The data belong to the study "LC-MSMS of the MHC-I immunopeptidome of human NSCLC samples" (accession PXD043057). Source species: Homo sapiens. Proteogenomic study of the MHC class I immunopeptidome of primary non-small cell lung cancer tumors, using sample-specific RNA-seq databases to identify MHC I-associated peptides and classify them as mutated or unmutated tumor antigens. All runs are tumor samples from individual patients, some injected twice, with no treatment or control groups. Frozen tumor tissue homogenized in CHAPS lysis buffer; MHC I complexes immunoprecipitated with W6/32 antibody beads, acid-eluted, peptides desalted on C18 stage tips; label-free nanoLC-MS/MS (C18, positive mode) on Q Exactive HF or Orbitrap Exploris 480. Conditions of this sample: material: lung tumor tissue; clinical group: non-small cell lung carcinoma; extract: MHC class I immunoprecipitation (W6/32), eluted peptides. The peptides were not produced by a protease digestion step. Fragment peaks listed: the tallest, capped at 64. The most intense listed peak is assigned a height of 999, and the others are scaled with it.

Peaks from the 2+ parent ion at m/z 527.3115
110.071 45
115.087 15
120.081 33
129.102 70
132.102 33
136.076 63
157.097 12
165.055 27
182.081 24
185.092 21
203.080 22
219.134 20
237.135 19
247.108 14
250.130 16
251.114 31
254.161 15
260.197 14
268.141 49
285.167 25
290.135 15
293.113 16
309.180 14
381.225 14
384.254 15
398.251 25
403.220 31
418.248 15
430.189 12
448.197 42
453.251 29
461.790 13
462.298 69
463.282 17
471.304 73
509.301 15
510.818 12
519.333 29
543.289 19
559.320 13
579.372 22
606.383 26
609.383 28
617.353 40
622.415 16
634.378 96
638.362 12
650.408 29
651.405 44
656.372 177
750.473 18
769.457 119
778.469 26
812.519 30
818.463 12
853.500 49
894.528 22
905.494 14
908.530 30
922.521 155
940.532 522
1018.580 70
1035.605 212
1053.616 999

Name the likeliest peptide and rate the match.
  QRLPRPSSL - 99%

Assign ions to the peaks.
y_1+ 132.102
y_2+ 219.134
y_4+ 403.220
y_5+ 559.320
y_6+ 656.372
y_7+ 769.457
y_8++ 463.282
b_2+ 285.167
b_3+ 398.251
b_5+ 651.405
b_7++ 418.248
b_8+ 922.521
y_6-H2O+ 638.362
y_8-NH3+ 908.530
b_2-NH3+ 268.141
b_3-NH3+ 381.225
b_5-NH3+ 634.378
b_7-NH3+ 818.463
b_8-NH3+ 905.494
b_8-NH3++ 453.251
a_8+ 894.528
precursor+ 1053.616

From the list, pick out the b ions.
b2, b3, b5, b7 and b8.

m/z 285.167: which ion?
m/z 285.167 is identified as b_2+, representing the first 2 residues (QR), charge 1+.

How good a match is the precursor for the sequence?
We calculate m/z 527.3118, so the error is -0.6 ppm.

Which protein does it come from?
Fermitin family homolog 3 (FERMT3, Q86UX7), residues 211 to 219.